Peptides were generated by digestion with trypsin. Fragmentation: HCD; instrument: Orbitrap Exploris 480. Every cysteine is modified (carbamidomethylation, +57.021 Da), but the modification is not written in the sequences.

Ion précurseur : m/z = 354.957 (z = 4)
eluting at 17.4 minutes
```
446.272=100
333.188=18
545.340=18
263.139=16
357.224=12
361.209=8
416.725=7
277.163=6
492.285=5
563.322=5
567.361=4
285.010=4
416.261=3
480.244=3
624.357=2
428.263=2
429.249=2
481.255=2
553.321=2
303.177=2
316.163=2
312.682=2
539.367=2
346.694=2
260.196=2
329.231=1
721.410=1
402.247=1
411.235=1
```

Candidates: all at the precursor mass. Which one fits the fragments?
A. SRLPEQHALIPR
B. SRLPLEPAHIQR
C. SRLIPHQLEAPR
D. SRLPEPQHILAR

Selected: B, SRLPLEPAHIQR.

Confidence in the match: 99%
Peak identities: 357.224 b3, 361.209 y6^2, 416.725 y7-H2O^2, 277.163 y4^2, 567.361 b5, 416.261 y3, 624.357 y5, 553.321 y4, 303.177 y2, 312.682 y5^2, 539.367 a5, 329.231 a3, 721.410 y6